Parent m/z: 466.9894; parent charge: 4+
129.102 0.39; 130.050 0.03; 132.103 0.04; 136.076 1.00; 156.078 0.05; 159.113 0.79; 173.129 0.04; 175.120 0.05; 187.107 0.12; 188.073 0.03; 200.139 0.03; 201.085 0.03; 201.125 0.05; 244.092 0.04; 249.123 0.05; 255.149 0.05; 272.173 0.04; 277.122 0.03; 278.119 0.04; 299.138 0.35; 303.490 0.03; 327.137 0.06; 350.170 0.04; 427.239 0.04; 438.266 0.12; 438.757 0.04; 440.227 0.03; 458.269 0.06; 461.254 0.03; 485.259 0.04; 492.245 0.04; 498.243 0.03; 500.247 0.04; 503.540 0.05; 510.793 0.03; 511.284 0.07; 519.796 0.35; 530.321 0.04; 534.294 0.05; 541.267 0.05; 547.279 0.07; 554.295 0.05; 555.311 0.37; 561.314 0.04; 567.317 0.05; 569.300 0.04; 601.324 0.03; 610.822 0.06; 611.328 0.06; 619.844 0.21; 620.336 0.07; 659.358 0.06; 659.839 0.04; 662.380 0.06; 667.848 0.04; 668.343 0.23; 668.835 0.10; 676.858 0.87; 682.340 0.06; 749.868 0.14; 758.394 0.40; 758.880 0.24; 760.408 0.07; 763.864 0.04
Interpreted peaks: y1 (175.12); y2 (272.17); y4 (534.29); y7++ (438.27); y8++ (519.80); y9++ (555.31); y10++ (619.84); y11++ (676.86); y12++ (758.39); b2 (187.11); b3 (350.17); y2-NH3 (255.15); y8-NH3++ (511.28); y10-H2O++ (610.82); y10-NH3++ (611.33); y11-H2O++ (667.85); y11-NH3++ (668.34); y12-NH3++ (749.87); a2 (159.11); internal-EA (201.09); internal-NE (244.09); Y immonium (136.08)
Potential peptides:
1. SVYYNEAYGRKYVPR [99%]
Precursor mass error: +0.9 ppm; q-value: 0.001; Protein: Tubulin beta-1 chain (TUBB1, Q9H4B7); Residues: 48-62; Order not shown by the fragments: S1-V2, G9-K11, Y12-V13

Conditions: Taxon: Homo sapiens. The spectra come from peptides that were not subjected to protease digestion. MS used: Q Exactive HF.